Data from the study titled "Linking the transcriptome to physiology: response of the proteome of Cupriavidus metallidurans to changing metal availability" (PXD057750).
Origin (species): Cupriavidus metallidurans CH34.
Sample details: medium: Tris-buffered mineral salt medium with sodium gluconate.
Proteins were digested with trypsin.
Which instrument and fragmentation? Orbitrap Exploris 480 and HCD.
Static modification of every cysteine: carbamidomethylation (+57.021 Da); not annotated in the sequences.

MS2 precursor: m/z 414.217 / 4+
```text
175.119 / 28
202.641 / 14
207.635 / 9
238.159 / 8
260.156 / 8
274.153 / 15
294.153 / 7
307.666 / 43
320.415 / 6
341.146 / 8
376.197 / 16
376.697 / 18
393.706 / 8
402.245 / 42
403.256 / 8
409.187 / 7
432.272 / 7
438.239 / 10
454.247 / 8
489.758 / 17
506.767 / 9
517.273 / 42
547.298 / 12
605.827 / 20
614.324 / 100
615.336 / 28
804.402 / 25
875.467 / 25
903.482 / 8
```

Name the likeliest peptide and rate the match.
RKFDEAGVHPDQVR - 99%

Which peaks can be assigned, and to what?
175.119 y1 | 207.635 b3-H2O^2 | 274.153 b4^2 | 307.666 y5^2 | 341.146 PDQ internal | 376.197 y6^2 | 393.706 b7-H2O^2 | 402.245 y3 | 432.272 b3 | 454.247 y8^2 | 489.758 y9^2 | 517.273 y4 | 547.298 b4 | 614.324 y5 | 804.402 b7 | 903.482 b8

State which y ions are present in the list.
y1, y3, y4, y5, y6, y8 and y9.